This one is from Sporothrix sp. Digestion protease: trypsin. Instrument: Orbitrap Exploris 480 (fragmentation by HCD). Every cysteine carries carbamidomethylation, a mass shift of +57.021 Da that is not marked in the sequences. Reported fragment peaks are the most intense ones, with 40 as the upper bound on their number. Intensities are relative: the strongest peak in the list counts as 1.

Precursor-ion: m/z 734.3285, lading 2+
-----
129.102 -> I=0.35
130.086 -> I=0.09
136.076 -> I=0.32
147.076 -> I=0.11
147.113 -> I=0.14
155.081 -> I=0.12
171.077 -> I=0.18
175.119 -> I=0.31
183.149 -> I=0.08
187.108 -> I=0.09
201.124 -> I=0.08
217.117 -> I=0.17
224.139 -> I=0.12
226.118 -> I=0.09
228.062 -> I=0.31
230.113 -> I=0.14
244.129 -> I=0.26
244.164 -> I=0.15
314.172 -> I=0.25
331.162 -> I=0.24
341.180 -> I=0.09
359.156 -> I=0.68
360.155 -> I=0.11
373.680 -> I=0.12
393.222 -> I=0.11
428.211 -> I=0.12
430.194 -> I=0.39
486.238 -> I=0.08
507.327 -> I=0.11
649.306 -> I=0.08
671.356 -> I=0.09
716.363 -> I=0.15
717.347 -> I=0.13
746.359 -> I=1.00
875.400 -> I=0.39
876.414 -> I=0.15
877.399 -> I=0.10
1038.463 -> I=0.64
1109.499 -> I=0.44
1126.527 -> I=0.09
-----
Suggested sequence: [+43.0058]-SDLAYEPYSHSR
Estimated confidence: probable, 90%
Theoretical neutral mass: 1466.6426 Da
Explained intensity: 58%
Cleavages seen: 7 of 11
From protein: Integral membrane protein (SEUCBS140593_000558, A0ABP0AQS5)
Residues: 377-388
Residues the ladder does not order: S1-L3, S9-S11
Matched peaks: 175.119 = y_1, 486.238 = y_4, 649.306 = y_5, 746.359 = y_6, 373.680 = y_6++, 875.400 = y_7, 1038.463 = y_8, 1109.499 = y_9, 359.156 = b_3, 430.194 = b_4, 228.062 = b_2-H2O, 331.162 = a_3, 136.076 = imm. Y